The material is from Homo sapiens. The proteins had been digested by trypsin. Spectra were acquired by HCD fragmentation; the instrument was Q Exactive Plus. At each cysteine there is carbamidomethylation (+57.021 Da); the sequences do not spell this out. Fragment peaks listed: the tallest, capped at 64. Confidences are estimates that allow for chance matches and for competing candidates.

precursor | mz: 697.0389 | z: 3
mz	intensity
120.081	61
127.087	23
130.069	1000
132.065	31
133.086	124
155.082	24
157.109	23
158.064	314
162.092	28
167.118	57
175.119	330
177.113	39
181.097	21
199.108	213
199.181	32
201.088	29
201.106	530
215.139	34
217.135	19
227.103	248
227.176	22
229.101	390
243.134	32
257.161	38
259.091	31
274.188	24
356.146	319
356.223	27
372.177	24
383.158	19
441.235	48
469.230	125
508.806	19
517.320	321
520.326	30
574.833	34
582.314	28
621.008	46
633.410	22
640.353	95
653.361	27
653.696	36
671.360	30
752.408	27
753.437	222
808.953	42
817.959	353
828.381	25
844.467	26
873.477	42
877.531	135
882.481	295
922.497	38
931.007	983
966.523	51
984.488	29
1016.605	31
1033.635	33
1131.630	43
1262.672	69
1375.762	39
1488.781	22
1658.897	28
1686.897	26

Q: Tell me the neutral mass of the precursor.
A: That works out to 2088.095 Da: (m/z − 1.00728) × 3.

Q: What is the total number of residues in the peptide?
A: The peptide has 17 residues.

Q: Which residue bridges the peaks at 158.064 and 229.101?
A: gap=71.037; residue=alanine (A); residue mass=71.037

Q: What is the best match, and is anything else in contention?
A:
1. (+26)-MAPEEIIMDRPFLFVVR (0.85)

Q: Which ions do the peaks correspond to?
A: 175.119 y1, 274.188 y2, 520.326 y4, 633.410 y5, 877.531 y7, 1033.635 y8, 517.320 y8 2+, 574.833 y9 2+, 640.353 y10 2+, 753.437 y12 2+, 817.959 y13 2+, 882.481 y14 2+, 931.007 y15 2+, 621.008 y15 3+, 966.523 y16 2+, 158.064 b1, 229.101 b2, 157.109 y1-H2O, 257.161 y2-NH3, 1016.605 y8-NH3, 508.806 y8-NH3 2+, 1131.630 y9-NH3, 1262.672 y10-NH3, 1375.762 y11-NH3, 808.953 y13-H2O 2+, 873.477 y14-H2O 2+, 922.497 y15-NH3 2+, 130.069 a1, 201.106 a2, 199.108 int(PE-CO), 199.181 int(II-CO), 215.139 int(EI-CO), 227.103 int(PE), 227.176 int(II), 243.134 int(EI), 259.091 int(EE), 356.146 int(PEE), 372.177 int(EEI), 469.230 int(PEEI), 582.314 int(PEEII), 120.081 imm(F)